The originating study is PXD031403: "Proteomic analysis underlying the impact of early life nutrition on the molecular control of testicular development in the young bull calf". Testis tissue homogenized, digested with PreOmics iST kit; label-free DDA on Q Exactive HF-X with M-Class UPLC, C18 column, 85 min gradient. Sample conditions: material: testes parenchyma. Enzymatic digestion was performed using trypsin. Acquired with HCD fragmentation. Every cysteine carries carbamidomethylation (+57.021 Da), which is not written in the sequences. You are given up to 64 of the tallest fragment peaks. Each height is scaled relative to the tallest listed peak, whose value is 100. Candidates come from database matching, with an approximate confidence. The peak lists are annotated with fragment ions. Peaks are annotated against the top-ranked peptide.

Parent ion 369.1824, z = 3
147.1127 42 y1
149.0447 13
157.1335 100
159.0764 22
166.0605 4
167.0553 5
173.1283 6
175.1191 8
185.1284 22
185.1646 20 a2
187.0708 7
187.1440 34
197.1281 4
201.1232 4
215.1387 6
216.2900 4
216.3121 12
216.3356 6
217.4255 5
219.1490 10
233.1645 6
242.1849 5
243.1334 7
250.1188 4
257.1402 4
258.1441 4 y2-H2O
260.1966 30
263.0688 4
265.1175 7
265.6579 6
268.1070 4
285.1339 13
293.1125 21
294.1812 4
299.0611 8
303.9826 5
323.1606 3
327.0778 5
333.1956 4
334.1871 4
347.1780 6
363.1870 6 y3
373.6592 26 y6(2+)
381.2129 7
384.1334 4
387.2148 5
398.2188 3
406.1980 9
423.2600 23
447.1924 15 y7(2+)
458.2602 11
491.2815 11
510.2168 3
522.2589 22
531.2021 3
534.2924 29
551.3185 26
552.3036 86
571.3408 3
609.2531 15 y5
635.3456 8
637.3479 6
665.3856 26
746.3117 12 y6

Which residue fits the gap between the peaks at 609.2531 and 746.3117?
The step is 137.0586; histidine (H) has residue mass 137.0589 and matches it.

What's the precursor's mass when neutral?
The m/z less the proton mass (1.00728), all multiplied by 3, is 1104.525 Da.

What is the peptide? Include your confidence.
VIFHMDSEK (prob. 0.99)

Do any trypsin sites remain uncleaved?
No missed sites.